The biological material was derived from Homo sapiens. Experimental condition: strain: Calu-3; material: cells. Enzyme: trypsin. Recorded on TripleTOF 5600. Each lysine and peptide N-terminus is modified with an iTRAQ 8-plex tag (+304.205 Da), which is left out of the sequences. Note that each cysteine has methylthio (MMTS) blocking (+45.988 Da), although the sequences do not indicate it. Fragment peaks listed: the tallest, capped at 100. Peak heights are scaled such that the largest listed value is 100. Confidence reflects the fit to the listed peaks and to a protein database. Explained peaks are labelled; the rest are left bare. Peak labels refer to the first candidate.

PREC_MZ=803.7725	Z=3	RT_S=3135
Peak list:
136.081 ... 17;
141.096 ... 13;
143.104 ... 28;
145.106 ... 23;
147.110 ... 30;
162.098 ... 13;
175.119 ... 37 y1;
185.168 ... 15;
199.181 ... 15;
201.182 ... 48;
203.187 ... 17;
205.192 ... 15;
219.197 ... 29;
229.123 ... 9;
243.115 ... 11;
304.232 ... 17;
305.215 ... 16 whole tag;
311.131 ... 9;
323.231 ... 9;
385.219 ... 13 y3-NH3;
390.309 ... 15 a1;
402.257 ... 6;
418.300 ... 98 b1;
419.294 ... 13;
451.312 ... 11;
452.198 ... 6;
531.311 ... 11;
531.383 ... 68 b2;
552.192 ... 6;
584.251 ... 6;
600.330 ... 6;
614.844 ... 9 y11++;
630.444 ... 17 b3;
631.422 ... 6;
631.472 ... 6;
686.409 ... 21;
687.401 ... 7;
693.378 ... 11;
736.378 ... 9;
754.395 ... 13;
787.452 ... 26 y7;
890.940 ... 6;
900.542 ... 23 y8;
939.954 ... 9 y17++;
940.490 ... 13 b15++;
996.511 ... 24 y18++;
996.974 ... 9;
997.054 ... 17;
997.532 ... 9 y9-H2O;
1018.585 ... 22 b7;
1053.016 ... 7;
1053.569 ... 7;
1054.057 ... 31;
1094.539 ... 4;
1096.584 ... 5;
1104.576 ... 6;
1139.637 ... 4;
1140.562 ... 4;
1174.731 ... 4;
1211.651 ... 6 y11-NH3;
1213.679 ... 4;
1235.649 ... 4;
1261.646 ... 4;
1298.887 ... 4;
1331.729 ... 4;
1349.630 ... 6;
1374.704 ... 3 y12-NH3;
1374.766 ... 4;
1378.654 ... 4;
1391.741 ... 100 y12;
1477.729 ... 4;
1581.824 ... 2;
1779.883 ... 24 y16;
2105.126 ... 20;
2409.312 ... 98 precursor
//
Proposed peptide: LLVGSEDYGRDLTGVQNLR
Confidence: very high
Mods: only the fixed ones
Calculated mass: 2408.2966 Da
Precursor mass error: -0.4 ppm
Bonds covered: 9 of 18
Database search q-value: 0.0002
Observed mass: 2408.296 Da
Stretches of unproven order: G4-D7, G9-D11, T13-V15, Q16-L18